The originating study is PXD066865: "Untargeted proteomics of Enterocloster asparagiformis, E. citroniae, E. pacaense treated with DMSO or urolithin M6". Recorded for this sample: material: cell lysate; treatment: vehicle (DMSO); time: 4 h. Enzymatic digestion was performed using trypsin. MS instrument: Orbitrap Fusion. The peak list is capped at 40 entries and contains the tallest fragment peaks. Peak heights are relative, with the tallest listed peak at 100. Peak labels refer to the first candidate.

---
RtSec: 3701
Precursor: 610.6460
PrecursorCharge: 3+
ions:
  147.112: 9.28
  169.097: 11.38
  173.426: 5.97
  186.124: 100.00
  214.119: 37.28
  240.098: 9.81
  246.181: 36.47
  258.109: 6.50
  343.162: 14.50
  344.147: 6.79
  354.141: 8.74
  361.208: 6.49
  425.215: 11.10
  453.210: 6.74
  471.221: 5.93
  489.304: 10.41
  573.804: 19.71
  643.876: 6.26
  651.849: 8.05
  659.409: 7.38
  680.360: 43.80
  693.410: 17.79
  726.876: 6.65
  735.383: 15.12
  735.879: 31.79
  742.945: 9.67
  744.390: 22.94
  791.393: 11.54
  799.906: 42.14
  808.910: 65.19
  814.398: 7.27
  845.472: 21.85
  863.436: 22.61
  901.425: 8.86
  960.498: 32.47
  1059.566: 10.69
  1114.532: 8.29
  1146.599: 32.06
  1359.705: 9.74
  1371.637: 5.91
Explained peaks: 147.112 -> y1+, 186.124 -> a2+, 214.119 -> b2+, 240.098 -> int. EQ-H2O, 246.181 -> y2+, 258.109 -> int. EQ, 343.162 -> b3+, 361.208 -> y3+, 453.210 -> b4-H2O+, 471.221 -> b4+, 489.304 -> y4+, 573.804 -> y11++, 651.849 -> y13++, 659.409 -> y6+, 680.360 -> y14++, 735.383 -> y15-H2O++, 735.879 -> y15-NH3++, 744.390 -> y15++, 799.906 -> y16-H2O++, 808.910 -> y16++, 845.472 -> y8+, 960.498 -> y9+, 1059.566 -> y10+, 1146.599 -> y11+, 1359.705 -> y14+
Peptide call: NVEQGGVSVDGEAVKDVK (confidence 99%)
Elemental formula: C76H128N22O30
Theoretical neutral mass: 1828.9167 Da
Precursor mass error: -0.3 ppm
Bonds covered: 13 of 17
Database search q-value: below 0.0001
Protein match: Tyrosine--tRNA ligase (tyrS, C0D589)
Order not fixed by the main ion series: N1-V2, G6-V7, G11-E12, A13-V14